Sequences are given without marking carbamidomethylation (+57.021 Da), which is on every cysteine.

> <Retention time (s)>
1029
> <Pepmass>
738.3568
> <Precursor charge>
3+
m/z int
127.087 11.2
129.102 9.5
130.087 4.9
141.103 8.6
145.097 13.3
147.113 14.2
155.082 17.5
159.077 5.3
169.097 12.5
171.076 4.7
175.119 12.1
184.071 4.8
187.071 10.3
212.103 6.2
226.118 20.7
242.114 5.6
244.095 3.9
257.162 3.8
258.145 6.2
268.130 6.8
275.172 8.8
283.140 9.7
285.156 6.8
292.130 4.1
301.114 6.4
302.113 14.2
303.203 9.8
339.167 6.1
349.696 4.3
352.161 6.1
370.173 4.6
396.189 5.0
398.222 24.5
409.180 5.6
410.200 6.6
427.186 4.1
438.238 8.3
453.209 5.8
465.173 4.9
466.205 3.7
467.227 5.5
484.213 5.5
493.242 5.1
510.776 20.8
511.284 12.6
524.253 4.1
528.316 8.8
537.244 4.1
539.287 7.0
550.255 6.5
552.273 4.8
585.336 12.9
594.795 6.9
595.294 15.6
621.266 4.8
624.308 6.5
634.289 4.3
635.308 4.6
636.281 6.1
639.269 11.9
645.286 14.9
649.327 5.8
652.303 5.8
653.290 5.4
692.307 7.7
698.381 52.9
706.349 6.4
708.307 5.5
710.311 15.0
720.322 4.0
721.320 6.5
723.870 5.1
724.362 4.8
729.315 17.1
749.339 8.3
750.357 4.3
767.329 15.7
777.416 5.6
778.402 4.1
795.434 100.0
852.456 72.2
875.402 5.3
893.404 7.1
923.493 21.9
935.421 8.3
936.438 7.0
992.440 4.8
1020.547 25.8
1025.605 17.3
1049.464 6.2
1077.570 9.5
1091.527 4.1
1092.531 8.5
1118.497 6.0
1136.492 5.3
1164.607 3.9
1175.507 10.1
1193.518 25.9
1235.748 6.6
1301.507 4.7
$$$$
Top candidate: GEGGPP(+15.99)GAAGPAGGSGPAGPP(+15.99)GPQGVK
Match confidence: more likely than not, 65%
Peak identities: 147.11 = y1+ +K; 303.20 = y3+ +GV; 528.32 = y5+ +PQ; 585.34 = y6+ +G; 698.38 = y7+ +P(+15.99); 349.70 = y7++; 795.43 = y8+ +P; 398.22 = y8++; 852.46 = y9+ +G; 923.49 = y10+ +A; 1020.55 = y11+ +P; 510.78 = y11++; 1077.57 = y12+ +G; 539.29 = y12++; 1164.61 = y13+ +S; 723.87 = y17++; 187.07 = b2+ +GE; 244.10 = b3+ +G; 301.11 = b4+ +G; 639.27 = b8+; 710.31 = b9+ +A; 767.33 = b10+ +G; 935.42 = b12+ +PA; 992.44 = b13+ +G; 1049.46 = b14+ +G; 1136.49 = b15+ +S; 1193.52 = b16+ +G; 129.10 = y1-H2O+; 130.09 = y1-NH3+; 511.28 = y5-NH3+; 778.40 = y8-NH3+; 621.27 = b8-H2O+; 692.31 = b9-H2O+; 1118.50 = b15-H2O+; 1175.51 = b16-H2O+; 159.08 = a2+; 127.09 = internal GP-CO; 141.10 = internal PA-CO; 155.08 = internal GP; 169.10 = internal PA; 171.08 = internal P(+15.99)G; 212.10 = internal GGP; 226.12 = internal PQ; 242.11 = internal P(+15.99)GA; 268.13 = internal GPP(+15.99); 283.14 = internal GPQ; 285.16 = internal QGV; 339.17 = internal PP(+15.99)GA; 370.17 = internal P(+15.99)GAAG; 396.19 = internal P(+15.99)GPQ; 453.21 = internal P(+15.99)GPQG; 467.23 = internal PP(+15.99)GAAG; 493.24 = internal PP(+15.99)GPQ

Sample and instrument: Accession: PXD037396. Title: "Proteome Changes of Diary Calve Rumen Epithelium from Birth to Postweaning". The sample derives from Bos taurus. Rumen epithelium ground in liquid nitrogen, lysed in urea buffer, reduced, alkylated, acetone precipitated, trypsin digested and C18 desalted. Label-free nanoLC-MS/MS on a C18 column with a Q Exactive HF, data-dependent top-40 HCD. Experimental condition: strain: Holstein; material: rumen epithelium. Digestion of the proteins employed trypsin. Instrument = Q Exactive HF; fragmentation = HCD.